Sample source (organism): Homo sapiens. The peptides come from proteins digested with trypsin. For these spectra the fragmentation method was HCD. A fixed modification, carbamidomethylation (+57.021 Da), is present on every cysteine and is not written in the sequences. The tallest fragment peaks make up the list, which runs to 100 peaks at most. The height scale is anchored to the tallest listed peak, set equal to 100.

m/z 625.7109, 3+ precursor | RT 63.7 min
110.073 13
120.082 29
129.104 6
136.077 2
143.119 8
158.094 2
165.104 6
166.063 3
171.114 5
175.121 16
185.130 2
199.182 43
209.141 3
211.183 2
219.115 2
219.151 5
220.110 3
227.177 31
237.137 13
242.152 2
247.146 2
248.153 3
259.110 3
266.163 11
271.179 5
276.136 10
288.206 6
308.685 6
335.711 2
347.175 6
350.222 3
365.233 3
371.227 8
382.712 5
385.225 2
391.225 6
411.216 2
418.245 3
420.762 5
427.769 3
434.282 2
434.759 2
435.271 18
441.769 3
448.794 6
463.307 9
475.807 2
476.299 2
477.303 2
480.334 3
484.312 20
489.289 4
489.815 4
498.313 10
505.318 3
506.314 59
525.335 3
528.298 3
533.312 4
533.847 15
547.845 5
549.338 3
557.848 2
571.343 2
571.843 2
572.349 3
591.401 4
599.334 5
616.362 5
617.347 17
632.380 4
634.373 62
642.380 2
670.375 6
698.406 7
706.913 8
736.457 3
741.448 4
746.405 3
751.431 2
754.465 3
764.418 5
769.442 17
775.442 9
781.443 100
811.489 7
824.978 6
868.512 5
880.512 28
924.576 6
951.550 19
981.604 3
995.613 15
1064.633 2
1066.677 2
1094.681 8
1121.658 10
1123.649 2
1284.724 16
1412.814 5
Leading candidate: LLVHKYGLAVFQAFLR [0.99]
Mods: none | Formula: C92H143N23O19 | Calculated mass: 1874.0931 Da | Bonds covered: 14 of 15 | Protein: Regulator of G-protein signaling 3 (RGS3, P49796) | Residues: 1077-1092 | Organism: Homo sapiens | Measured neutral mass: 1874.111 Da | Stretches of unproven order: none
Peak labels: H immonium at 110.073, F immonium at 120.082, Y immonium at 136.077, int(GL-CO) at 143.119, y1-NH3 at 158.094, int(GL) at 171.114, y1 at 175.121, int(LA) at 185.130, a2 at 199.182, int(VH-CO) at 209.141, int(AF) at 219.115, int(VF-CO) at 219.151, b2 at 227.177, int(VH) at 237.137, int(GLA) at 242.152, int(VF) at 247.146, int(HK) at 266.163, y2-NH3 at 271.179, int(FQ) at 276.136, y2 at 288.206, int(FQA) at 347.175, int(LVH) at 350.222, int(VHK) at 365.233, y6-NH3(2+) at 382.712, y6(2+) at 391.225, y3-NH3 at 418.245, y3 at 435.271, b4 at 463.307, y4-NH3 at 489.289, b9(2+) at 498.313, y4 at 506.314, int(VHKY) at 528.298, b10(2+) at 547.845, b5 at 591.401, y5-NH3 at 617.347, y5 at 634.373, y12-NH3(2+) at 698.406, y12(2+) at 706.913, b6-H2O at 736.457, b6 at 754.465, y6-NH3 at 764.418, y13(2+) at 775.442, y6 at 781.443, b7 at 811.489, y14(2+) at 824.978, y7 at 880.512, b8 at 924.576, y8 at 951.550, b9 at 995.613, y9 at 1064.633, b10 at 1094.681, y10 at 1121.658, y11 at 1284.724, y12 at 1412.814